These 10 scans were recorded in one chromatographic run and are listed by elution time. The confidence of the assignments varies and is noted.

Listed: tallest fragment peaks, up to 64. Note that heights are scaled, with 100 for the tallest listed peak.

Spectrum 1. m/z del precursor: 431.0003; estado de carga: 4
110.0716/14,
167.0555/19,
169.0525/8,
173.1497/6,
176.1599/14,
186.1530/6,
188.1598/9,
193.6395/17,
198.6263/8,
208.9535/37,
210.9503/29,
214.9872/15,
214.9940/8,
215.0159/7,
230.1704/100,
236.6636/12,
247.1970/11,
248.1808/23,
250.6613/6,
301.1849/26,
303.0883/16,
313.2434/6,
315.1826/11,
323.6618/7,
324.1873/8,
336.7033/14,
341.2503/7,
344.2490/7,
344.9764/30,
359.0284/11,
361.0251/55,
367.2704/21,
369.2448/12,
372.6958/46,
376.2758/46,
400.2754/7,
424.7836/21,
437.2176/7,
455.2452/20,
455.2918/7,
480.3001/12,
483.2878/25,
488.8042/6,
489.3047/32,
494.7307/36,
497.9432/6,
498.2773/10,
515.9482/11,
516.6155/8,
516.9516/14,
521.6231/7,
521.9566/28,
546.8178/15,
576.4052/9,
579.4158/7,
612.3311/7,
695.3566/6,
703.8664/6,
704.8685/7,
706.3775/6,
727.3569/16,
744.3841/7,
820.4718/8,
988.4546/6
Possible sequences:
#1 [TMT6plex]-RNEDEDK[TMT6plex]K[TMT6plex] (confidence 0.99)
Calculated monoisotopic mass: 1719.9724 Da | Residues whose order the peaks leave open: none
Explained peaks: 193.6395 is b(1)^2 | 230.1704 is whole tag | 250.6613 is b(2)^2 | 315.1826 is b(3)^2 | 367.2704 is y(2)^2 | 372.6958 is b(4)^2 | 376.2758 is y(1) | 424.7836 is y(3)^2 | 437.2176 is b(5)^2 | 480.3001 is y(4)-18^2 | 483.2878 is b(2)-17 | 489.3047 is y(4)^2 | 494.7307 is b(6)^2 | 546.8178 is y(5)^2 | 612.3311 is b(3)-17 | 727.3569 is b(4)-17 | 744.3841 is b(4) | 988.4546 is b(6)

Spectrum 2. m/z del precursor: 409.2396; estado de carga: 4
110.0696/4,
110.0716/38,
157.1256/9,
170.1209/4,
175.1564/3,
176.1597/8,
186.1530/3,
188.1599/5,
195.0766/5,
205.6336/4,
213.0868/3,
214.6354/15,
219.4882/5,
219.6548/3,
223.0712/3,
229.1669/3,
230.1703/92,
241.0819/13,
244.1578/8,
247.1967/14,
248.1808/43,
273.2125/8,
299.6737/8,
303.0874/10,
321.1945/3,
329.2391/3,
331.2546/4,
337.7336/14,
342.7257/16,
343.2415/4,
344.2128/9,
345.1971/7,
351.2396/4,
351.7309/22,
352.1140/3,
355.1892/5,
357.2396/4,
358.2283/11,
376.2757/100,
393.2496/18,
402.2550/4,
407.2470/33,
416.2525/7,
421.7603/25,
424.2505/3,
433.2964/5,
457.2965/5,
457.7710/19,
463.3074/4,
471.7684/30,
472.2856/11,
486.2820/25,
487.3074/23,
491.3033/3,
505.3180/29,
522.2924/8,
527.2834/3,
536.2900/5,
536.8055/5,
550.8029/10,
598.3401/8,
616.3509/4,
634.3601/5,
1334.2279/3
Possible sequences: no reliable match

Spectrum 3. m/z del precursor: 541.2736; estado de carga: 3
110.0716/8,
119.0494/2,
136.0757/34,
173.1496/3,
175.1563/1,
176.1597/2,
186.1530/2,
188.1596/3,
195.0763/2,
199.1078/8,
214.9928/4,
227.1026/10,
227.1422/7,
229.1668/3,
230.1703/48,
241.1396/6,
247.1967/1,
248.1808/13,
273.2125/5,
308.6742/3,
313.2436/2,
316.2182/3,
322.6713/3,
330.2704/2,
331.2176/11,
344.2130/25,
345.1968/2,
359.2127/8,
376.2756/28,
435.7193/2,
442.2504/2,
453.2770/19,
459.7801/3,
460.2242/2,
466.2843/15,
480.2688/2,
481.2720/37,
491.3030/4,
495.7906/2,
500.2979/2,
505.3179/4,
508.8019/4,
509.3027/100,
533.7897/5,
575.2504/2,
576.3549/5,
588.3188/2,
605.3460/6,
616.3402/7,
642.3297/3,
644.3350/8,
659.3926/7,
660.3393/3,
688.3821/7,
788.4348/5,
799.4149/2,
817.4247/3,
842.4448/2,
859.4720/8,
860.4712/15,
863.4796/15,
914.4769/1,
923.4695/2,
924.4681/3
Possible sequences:
#1 [TMT6plex]-NHYPEM[Oxidation]NDK[TMT6plex] (confidence 0.85)
Calculated monoisotopic mass: 1620.7972 Da | Residues whose order the peaks leave open: P4-E5
Explained peaks: 110.0716 is Imm-H | 136.0757 is Imm-Y | 230.1703 is whole tag | 241.1396 is b(2)^2 | 316.2182 is a(1) | 322.6713 is b(3)^2 | 344.2130 is b(1) | 376.2756 is y(1) | 435.7193 is b(5)^2 | 453.2770 is a(2) | 481.2720 is b(2) | 491.3030 is y(2) | 588.3188 is y(3)-17 | 605.3460 is y(3) | 616.3402 is a(3) | 644.3350 is b(3) | 688.3821 is y(4)-64 | 817.4247 is y(5)-64 | 914.4769 is y(6)-64

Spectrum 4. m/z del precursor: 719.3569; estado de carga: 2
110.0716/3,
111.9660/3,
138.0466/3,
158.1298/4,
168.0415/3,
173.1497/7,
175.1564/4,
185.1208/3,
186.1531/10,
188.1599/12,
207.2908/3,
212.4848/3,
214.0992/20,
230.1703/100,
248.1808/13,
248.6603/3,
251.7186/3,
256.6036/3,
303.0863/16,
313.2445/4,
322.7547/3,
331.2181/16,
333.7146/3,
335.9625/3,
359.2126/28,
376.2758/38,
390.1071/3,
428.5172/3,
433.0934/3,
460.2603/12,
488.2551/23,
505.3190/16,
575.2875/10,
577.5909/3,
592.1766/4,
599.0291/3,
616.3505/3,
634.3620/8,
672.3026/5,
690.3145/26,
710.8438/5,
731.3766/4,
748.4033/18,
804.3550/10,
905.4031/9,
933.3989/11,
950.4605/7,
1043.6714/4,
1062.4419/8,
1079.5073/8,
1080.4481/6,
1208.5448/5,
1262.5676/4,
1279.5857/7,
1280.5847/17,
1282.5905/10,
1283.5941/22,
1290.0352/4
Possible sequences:
#1 [TMT6plex]-EESDNEEK[TMT6plex] (confidence 0.95)
Calculated monoisotopic mass: 1436.7037 Da | Residues whose order the peaks leave open: none
Explained peaks: 230.1703 is whole tag | 331.2181 is a(1) | 359.2126 is b(1) | 376.2758 is y(1) | 460.2603 is a(2) | 488.2551 is b(2) | 505.3190 is y(2) | 575.2875 is b(3) | 616.3505 is y(3)-18 | 634.3620 is y(3) | 672.3026 is b(4)-18 | 690.3145 is b(4) | 710.8438 is parent-17^2 | 731.3766 is y(4)-17 | 748.4033 is y(4) | 804.3550 is b(5) | 905.4031 is a(6) | 933.3989 is b(6) | 950.4605 is y(6) | 1062.4419 is b(7) | 1079.5073 is y(7)

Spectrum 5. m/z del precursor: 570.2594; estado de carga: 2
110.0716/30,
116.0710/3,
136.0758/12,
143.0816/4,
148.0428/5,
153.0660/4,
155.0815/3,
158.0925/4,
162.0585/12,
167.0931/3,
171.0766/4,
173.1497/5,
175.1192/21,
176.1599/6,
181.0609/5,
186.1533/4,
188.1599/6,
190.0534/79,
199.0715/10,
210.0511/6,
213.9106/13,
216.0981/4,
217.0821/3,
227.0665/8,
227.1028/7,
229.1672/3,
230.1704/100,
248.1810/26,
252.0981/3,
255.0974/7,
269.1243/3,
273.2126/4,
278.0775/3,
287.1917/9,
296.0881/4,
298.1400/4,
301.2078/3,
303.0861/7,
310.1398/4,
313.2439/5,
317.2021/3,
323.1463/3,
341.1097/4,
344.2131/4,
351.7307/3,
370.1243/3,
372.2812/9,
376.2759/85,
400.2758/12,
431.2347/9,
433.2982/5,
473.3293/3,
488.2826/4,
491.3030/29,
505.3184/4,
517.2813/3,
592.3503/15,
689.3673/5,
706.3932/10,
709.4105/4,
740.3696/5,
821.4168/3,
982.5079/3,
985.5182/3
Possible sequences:
#1 [Acetyl]-M[Oxidation]EDNTDK[TMT6plex] (confidence 0.90)
Calculated monoisotopic mass: 1138.5015 Da | Residues whose order the peaks leave open: none
Explained peaks: 162.0585 is a(1) | 190.0534 is b(1) | 230.1704 is whole tag | 255.0974 is b(2)-64 | 370.1243 is b(3)-64 | 376.2759 is y(1) | 491.3030 is y(2) | 592.3503 is y(3) | 689.3673 is y(4)-17 | 706.3932 is y(4) | 821.4168 is y(5)

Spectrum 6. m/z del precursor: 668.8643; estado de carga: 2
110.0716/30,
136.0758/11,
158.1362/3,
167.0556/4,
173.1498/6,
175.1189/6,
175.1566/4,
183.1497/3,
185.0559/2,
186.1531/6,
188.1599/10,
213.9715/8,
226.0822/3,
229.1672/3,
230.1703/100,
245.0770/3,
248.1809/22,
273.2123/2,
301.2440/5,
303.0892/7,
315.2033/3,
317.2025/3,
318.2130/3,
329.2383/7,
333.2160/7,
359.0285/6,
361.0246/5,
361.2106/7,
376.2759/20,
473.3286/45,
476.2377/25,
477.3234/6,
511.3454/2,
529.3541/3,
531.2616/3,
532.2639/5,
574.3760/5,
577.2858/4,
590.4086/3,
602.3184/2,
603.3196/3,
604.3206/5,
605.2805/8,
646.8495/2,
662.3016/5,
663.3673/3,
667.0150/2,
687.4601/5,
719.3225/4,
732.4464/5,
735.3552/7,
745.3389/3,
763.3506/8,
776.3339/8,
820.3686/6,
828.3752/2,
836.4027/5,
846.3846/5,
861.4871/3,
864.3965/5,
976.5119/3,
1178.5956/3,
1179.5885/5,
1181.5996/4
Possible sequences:
#1 [TMT6plex]-MDEGTTPK[TMT6plex] (confidence 0.95)
Calculated monoisotopic mass: 1335.7110 Da | Residues whose order the peaks leave open: none
Explained peaks: 230.1703 is whole tag | 333.2160 is a(1) | 361.2106 is b(1) | 376.2759 is y(1) | 473.3286 is y(2) | 476.2377 is b(2) | 574.3760 is y(3) | 577.2858 is a(3) | 605.2805 is b(3) | 662.3016 is b(4) | 732.4464 is y(5) | 735.3552 is a(5) | 745.3389 is b(5)-18 | 763.3506 is b(5) | 836.4027 is a(6) | 846.3846 is b(6)-18 | 861.4871 is y(6) | 864.3965 is b(6) | 976.5119 is y(7)

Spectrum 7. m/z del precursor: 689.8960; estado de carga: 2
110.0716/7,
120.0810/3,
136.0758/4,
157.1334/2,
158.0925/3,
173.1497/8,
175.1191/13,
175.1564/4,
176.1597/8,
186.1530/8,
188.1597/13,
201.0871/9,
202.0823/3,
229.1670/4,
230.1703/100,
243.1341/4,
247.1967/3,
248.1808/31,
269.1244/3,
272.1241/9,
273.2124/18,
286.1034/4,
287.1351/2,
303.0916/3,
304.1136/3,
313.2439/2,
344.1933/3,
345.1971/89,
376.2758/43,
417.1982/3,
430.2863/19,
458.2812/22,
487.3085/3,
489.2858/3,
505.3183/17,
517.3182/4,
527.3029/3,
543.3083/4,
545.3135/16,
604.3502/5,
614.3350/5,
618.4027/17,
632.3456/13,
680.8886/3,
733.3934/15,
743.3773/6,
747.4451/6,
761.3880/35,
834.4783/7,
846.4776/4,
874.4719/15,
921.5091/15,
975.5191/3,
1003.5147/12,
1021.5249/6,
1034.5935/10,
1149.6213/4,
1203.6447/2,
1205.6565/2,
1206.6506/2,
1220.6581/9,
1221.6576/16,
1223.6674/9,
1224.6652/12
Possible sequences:
#1 [TMT6plex]-DISSELEK[TMT6plex] (confidence 0.98)
Calculated monoisotopic mass: 1377.7757 Da | Residues whose order the peaks leave open: none
Explained peaks: 230.1703 is whole tag | 243.1341 is int EL | 286.1034 is int SSE-18 | 304.1136 is int SSE | 345.1971 is b(1) | 376.2758 is y(1) | 417.1982 is int ISSE | 430.2863 is a(2) | 458.2812 is b(2) | 487.3085 is y(2)-18 | 505.3183 is y(2) | 517.3182 is a(3) | 527.3029 is b(3)-18 | 545.3135 is b(3) | 604.3502 is a(4) | 614.3350 is b(4)-18 | 618.4027 is y(3) | 632.3456 is b(4) | 680.8886 is parent-18^2 | 733.3934 is a(5) | 743.3773 is b(5)-18 | 747.4451 is y(4) | 761.3880 is b(5) | 834.4783 is y(5) | 846.4776 is a(6) | 874.4719 is b(6) | 921.5091 is y(6) | 975.5191 is a(7) | 1003.5147 is b(7) | 1034.5935 is y(7)

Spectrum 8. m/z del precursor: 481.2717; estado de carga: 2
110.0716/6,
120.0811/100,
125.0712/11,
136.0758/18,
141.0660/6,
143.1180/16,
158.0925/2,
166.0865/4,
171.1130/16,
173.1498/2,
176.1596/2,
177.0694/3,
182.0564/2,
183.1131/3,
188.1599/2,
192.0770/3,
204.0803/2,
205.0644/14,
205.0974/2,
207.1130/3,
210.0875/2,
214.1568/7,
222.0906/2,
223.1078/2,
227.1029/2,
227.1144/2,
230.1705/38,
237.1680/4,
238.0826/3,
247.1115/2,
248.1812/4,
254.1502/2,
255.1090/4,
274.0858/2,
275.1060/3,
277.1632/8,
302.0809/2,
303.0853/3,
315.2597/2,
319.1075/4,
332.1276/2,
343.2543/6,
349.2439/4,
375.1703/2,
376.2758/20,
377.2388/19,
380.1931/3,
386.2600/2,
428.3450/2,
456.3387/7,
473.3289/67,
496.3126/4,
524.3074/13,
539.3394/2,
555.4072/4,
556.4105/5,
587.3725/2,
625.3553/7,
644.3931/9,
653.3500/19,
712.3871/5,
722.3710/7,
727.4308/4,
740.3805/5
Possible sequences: unassigned

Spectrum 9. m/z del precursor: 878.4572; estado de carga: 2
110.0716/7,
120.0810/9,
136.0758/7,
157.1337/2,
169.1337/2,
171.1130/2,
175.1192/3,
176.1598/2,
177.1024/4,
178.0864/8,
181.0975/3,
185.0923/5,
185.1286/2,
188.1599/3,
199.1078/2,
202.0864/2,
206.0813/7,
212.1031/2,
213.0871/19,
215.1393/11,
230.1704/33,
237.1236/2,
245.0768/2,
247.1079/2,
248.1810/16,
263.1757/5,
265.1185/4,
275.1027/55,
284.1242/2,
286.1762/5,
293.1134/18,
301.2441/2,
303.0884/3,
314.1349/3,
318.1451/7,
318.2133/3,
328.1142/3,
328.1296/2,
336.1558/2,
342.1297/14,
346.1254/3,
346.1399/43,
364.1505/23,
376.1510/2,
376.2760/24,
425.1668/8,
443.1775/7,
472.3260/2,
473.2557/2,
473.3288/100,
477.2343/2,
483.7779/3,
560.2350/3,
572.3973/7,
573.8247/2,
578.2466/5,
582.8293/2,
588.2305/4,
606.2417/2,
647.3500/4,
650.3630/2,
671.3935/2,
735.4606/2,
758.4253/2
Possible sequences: not identified

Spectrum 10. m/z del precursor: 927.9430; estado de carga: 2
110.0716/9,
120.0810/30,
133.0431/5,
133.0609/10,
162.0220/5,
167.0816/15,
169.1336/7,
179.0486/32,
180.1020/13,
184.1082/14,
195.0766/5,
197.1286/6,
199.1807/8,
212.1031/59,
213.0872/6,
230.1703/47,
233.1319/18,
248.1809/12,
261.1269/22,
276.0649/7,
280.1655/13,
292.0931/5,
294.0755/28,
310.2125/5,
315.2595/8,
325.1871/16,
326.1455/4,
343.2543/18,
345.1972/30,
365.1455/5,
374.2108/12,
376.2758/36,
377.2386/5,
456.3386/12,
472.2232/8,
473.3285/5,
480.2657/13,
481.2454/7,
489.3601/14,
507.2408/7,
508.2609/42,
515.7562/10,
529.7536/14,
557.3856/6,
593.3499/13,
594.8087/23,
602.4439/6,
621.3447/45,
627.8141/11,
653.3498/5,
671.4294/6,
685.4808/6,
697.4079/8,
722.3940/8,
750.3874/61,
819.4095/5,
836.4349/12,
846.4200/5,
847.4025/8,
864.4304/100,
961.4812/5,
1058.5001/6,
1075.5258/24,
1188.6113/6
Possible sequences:
#1 [TMT6plex]-DYIENPNLM[Oxidation]LIDC[Carbamidomethyl] (confidence 0.98)
Calculated monoisotopic mass: 1853.8742 Da | Residues whose order the peaks leave open: M9-I11
Explained peaks: 133.0431 is Imm-C(cam) | 179.0486 is y(1) | 184.1082 is int NP-28 | 212.1031 is int NP | 230.1703 is whole tag | 233.1319 is int LM[Oxidation]-28 | 261.1269 is int LM[Oxidation] | 276.0649 is y(2)-18 | 294.0755 is y(2) | 325.1871 is int PNL | 326.1455 is int NPN | 345.1972 is b(1) | 374.2108 is int LM[Oxidation]L | 472.2232 is int PNLM[Oxidation] | 480.2657 is a(2) | 508.2609 is b(2) | 593.3499 is a(3) | 621.3447 is b(3) | 722.3940 is a(4) | 750.3874 is b(4) | 836.4349 is a(5) | 846.4200 is b(5)-18 | 847.4025 is b(5)-17 | 864.4304 is b(5) | 961.4812 is b(6) | 1058.5001 is b(7)-17 | 1075.5258 is b(7) | 1188.6113 is b(8)

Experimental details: This sample is of Plasmodium falciparum origin. Target deconvolution of the antimalarial compound SC83288 in live Plasmodium falciparum using isothermal dose-response mass spectrometry cellular thermal shift assay (ITDR-MS-CETSA). Cells were treated with a 10-point drug concentration range plus DMSO, heated at one of four temperatures (37, 50, 55, 60 °C), and the dose series was multiplexed by TMT labelling and split into 20 high-pH fractions per temperature. Live parasite cells treated with SC83288 dose series or DMSO, heat challenged, soluble proteins digested, TMT labelled (DMSO TMT131, highest dose TMT126), pooled, high-pH reversed-phase fractionated into 20 fractions, analysed on Q Exactive. Proteins were subjected to digestion with trypsin. For these measurements the instrument was Q Exactive and fragmentation was done by HCD.